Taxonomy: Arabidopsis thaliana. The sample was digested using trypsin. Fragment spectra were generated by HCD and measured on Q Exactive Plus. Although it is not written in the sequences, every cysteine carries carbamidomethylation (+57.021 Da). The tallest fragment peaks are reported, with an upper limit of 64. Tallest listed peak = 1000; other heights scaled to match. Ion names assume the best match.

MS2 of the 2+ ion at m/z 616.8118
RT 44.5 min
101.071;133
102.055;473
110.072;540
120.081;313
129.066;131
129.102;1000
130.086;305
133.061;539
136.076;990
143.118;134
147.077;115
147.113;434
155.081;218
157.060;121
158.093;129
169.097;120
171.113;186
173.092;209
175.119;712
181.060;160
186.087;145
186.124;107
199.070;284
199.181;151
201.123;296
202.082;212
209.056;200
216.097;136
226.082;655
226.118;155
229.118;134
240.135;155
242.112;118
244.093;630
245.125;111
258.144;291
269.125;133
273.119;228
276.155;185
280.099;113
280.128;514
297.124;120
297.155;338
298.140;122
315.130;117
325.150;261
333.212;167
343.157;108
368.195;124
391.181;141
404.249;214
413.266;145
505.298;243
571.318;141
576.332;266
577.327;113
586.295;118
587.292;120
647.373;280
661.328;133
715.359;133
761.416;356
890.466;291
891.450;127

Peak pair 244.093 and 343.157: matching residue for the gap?
The gap is 99.064, which matches valine (V), residue mass 99.068.

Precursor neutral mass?
With 1.00728 as the proton mass, (m/z − 1.00728) × 2 = 1231.609 Da.

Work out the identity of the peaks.
147.113 -> y1 +K, 333.212 -> y3 +SV, 404.249 -> y4 +A, 505.298 -> y5 +T, 576.332 -> y6 +A, 647.373 -> y7 +A, 761.416 -> y8 +N, 890.466 -> y9 +E, 244.093 -> b2 +EN, 343.157 -> b3 +V, 129.102 -> y1-H2O, 130.086 -> y1-NH3, 226.082 -> b2-H2O, 325.150 -> b3-H2O, 102.055 -> a1, 216.097 -> a2, 240.135 -> ASV-H2O internal, 258.144 -> ASV internal, 315.130 -> ENA internal

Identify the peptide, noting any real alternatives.
ENVENAATASVK, probability 99%

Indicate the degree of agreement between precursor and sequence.
The m/z calculates to 616.8095, so the error is +3.7 ppm.

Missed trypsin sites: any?
Missed sites: 0.

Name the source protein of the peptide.
WIT1/2 N-terminal helical bundle domain-containing protein (AXX17_At2g28560, A0A178VW20), residues 1150 to 1161; it is shared, with other genes numbering 4.